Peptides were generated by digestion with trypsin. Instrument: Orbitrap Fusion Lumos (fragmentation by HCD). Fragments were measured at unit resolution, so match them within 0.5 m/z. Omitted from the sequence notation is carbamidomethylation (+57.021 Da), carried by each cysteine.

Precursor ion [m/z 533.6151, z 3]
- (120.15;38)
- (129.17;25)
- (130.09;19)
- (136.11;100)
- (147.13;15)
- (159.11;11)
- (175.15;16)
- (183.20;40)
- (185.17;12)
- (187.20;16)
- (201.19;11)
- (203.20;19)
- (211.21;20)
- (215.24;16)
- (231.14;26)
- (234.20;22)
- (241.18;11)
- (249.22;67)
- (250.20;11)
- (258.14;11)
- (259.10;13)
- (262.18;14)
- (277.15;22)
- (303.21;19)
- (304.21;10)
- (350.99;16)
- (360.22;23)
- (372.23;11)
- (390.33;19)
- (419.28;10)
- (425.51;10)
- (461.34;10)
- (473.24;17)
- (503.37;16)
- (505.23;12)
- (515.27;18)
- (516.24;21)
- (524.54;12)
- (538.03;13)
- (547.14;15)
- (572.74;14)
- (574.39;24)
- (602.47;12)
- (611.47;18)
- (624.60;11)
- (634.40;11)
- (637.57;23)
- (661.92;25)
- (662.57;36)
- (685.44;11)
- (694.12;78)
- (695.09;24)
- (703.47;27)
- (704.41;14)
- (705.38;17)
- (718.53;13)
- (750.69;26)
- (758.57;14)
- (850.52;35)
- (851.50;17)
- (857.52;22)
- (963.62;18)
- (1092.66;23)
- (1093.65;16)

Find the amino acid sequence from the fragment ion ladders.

The precursor appears at m/z 533.6151 with charge 3+; its neutral mass is 1597.823 Da.

Here is the y series, read from the C-terminus and starting from water plus a proton (19.018):
y1 147.13: +128.11 = K/Q
y2 262.18: +115.05 = D
y3 390.33: +128.15 = K/Q
y4 503.37: +113.04 = L/I
y5 574.39: +71.02 = A
y6 703.47: +129.08 = E
y7 850.52: +147.05 = F
y8 963.62: +113.10 = L/I
y9 1092.66: +129.04 = E
From the final y ion to the whole peptide (MH+): 506.17 = an unassigned stretch

That gives <gap 506.17>ELFEAL(K/Q)D(K/Q); these steps do not settle the rest. Leu and Ile weigh the same, so both are written L.

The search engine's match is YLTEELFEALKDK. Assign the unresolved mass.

506.17 = YLTE (calculated 506.238)
Calculated mass 1597.824 Da; observed 1597.823 Da.

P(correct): 99%
Peak annotations: 136.11 (immonium Y), 249.22 (a2+), 120.15 (immonium F), 850.52 (y7+), 703.47 (y6+), 661.92 (y11++), 129.17 (y1-H2O+), 574.39 (y5+), 1092.66 (y9+), 360.22 (b3-H2O+), 277.15 (b2+), 390.33 (y3+), 611.47 (y10++), 963.62 (y8+), 851.50 (y7+ iso1), 1093.65 (y9+ iso1), 503.37 (y4+), 547.14 (y9++), 147.13 (y1+), 704.41 (y6+ iso1), 262.18 (y2+), 372.23 (y3-H2O+)